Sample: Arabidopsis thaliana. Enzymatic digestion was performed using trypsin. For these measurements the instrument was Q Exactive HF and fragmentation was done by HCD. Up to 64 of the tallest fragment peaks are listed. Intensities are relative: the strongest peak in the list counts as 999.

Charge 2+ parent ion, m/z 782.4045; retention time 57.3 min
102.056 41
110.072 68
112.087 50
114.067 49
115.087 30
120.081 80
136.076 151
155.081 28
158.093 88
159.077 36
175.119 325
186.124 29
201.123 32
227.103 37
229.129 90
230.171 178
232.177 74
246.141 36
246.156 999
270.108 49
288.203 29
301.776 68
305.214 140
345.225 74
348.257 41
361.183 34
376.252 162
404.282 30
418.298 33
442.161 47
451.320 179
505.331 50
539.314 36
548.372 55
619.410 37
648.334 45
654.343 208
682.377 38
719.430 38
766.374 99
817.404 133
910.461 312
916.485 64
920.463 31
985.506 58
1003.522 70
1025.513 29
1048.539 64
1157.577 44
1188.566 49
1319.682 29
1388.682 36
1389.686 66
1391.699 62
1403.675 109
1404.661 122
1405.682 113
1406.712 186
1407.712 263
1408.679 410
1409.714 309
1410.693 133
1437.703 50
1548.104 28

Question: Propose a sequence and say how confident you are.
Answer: {"[+304.2071]-AYDYVSISDAR": 0.99}

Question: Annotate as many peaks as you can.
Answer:
ion	m/z
Imm-R-NH3	112.087
Imm-Y	136.076
y1-NH3	158.093
y1	175.119
SI internal	201.123
y2-NH3	229.129
y2	246.156
tag ion	305.214
a1	348.257
y3	361.183
b1	376.252
YDY internal	442.161
b2	539.314
y6	648.334
b3	654.343
b4	817.404
y8	910.461
b5	916.485
b6-H2O	985.506
y10	1188.566
b10	1389.686

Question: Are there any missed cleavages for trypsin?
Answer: None present.

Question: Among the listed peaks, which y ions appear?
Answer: y1, y2, y3, y6, y8 and y10.

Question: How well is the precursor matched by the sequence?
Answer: The m/z calculates to 782.4023, so the error is +2.8 ppm.